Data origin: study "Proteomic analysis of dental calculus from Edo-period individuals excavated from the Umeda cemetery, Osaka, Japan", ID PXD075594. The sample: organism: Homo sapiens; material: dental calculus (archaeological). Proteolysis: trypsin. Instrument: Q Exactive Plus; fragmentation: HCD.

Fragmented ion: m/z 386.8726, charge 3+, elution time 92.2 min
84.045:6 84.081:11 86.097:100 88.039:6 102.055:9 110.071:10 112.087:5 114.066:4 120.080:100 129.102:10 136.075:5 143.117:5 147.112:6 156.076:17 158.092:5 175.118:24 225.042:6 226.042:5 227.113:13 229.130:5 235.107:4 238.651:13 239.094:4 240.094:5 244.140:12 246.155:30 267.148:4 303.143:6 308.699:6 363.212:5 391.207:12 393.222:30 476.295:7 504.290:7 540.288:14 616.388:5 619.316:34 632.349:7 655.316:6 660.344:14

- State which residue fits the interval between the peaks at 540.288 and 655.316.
  The spacing comes out at 115.028. That corresponds to aspartate (D), residue mass 115.027.

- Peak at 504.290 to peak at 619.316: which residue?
  The interval measures 115.026 and matches aspartate (D), residue mass 115.027.

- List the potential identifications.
  SRFIDFFAR
Reliability: 99%

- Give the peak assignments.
  86.097 = imm. L/I; 88.039 = imm. D; 112.087 = imm. R-NH3; 120.080 = imm. F; 158.092 = y1-NH3; 175.118 = y1; 227.113 = b2-NH3; 229.130 = y2-NH3; 244.140 = b2; 246.155 = y2; 363.212 = a3; 391.207 = b3; 393.222 = y3; 476.295 = a4; 504.290 = b4; 540.288 = y4; 619.316 = b5; 655.316 = y5

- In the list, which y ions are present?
  y1, y2, y3, y4 and y5.

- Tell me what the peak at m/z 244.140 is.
  Peak at m/z 244.140, assigned b2: the first 2 residues (SR), charge 1+.

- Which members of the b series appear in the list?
  b2, b3, b4 and b5.